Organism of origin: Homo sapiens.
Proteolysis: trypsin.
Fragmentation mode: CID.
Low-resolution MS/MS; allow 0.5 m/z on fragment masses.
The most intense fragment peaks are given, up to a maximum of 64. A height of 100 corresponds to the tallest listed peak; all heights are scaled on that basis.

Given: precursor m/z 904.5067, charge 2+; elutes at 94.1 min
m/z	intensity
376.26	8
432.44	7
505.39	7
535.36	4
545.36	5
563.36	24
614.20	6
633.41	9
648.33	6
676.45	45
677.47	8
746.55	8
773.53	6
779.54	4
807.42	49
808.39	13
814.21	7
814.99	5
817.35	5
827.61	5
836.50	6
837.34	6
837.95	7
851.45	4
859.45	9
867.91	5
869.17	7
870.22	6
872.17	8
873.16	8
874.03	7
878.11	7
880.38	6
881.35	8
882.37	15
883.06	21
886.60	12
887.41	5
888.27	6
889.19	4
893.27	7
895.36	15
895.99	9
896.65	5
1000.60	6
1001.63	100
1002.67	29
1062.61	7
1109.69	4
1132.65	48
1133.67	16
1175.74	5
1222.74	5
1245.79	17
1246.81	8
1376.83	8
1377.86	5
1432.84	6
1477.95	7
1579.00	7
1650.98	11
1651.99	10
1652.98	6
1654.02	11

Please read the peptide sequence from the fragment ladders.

Precursor neutral mass is 1806.999 Da (m/z 904.5067, charge state 2+).

y series, reading in from the C-terminus, initial value water plus a proton (19.018):
y1 376.26: +357.24 = K(+229.16)
y2 505.39: +129.13 = E
y3 633.41: +128.02 = Q
y4 746.55: +113.14 = L/I
y 1001.63: +255.08 = a gap that fits R + V (order open)
y 1132.65: +131.02 = M
y 1245.79: +113.14 = L/I
y 1376.83: +131.04 = M
y 1477.95: +101.12 = T
Delta mass, final y ion to intact peptide (MH+): 330.06 = T with the terminal +229.16

b series read N-terminus first; origin at a proton (1.007):
b2 432.44: +431.43 = a gap that fits A + M, or D + S, or T + T, after taking off the terminal +229.16 (order open)
b3 563.36: +130.92 = M
b4 676.45: +113.09 = L/I
b5 807.42: +130.97 = M
b 1062.61: +255.19 = a gap that fits R + V (order open)
b 1175.74: +113.13 = L/I
b 1432.84: +257.10 = a gap that fits A + W, or C(+57.02) + P, or E + Q, or R + T (order open)
From the final b ion to the full peptide (MH+, water subtracted): 357.16 = K(+229.16)

Combined: [TMT6plex]-TTMLM[255.19]LQEK[TMT6plex]. These steps give only the mass of each gap. L = Leu or Ile.

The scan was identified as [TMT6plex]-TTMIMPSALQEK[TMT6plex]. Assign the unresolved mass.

PSA accounts for the 255.19 gap (calc. 255.122).
Calculated mass 1806.999 Da; observed 1806.999 Da.

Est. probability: 0.99
Fragment annotation: 376.26 y1+, 505.39 y2+, 633.41 y3+, 746.55 y4+, 1001.63 y7+, 1132.65 y8+, 1245.79 y9+, 1376.83 y10+, 1477.95 y11+, 432.44 b2+, 563.36 b3+, 676.45 b4+, 807.42 b5+, 1062.61 b8+, 1175.74 b9+, 1432.84 b11+, 545.36 b3-H2O+, 535.36 a3+, 779.54 a5+, 886.60 y6-H2O+ or b6-H2O+, 895.36 parent-H2O++, 677.47 b4+ isotope, 808.39 b5+ isotope, 1002.67 y7+ isotope, 1133.67 y8+ isotope, 1246.81 y9+ isotope, 1377.86 y10+ isotope